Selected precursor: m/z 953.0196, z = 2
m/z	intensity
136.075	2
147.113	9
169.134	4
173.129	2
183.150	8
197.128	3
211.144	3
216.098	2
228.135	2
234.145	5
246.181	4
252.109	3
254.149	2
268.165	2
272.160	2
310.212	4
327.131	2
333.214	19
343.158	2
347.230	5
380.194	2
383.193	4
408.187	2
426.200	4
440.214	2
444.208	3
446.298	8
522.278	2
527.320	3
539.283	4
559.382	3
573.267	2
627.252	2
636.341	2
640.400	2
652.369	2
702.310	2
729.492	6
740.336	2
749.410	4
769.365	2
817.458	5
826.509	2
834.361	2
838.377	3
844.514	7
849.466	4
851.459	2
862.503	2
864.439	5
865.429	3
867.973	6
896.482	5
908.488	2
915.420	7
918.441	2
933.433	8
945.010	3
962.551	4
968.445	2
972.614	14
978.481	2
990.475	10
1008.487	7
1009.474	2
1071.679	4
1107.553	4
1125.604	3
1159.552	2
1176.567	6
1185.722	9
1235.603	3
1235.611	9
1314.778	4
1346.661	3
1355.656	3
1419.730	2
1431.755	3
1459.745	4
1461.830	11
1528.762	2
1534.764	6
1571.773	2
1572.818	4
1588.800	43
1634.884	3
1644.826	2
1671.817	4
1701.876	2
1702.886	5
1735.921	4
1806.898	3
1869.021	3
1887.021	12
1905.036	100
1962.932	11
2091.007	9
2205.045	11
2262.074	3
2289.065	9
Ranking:
- LGTGDFENVKDGLLISVK (0.99)
PTMs: none
Formula: C85H141N21O28
Monoisotopic mass: 1904.0255 Da
Matched intensity: 47%
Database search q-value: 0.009
Precursor neutral mass: 1904.025 Da
Termini: one end was not made by the enzyme
Residues whose order the peaks leave open: G4-D5, G12-L13
Matched peaks: precursor 1905.036 | y3 333.214 | y9 972.614 | y13 1461.830 | y1 147.113 | y11 1185.722 | y4 446.298 | b9 933.433 | b9-18 915.420 | y8 844.514 | y7 729.492 | b11 1176.567 | y16^2 867.973 | y17^2 896.482 | b15 1572.818 | b5-18 426.200 | y12 1314.778 | y2 246.181 | b14 1459.745 | y10 1071.679 | b5 444.208 | y5 559.382 | a14 1431.755 | b13 1346.661 | b7-18 702.310 | b3-18 254.149 | b8 834.361 | b6-18 573.267 | internal GTG 216.098 | y8-18 826.509 | b3 272.160

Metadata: Sample from Flavobacterium johnsoniae. Conditions of this sample: strain: CJ1827 (streptomycin-resistant derivative of ATCC 17061); material: cell lysate; medium: Casitone Yeast Extract (CYE); extract: anti-GFP co-immunoprecipitation after DSSO cross-linking. The proteins were cleaved with trypsin. The spectra were recorded on Q Exactive Plus. The peak lists were processed by MaxQuant, which moves fragments of known charge to their 1+ m/z.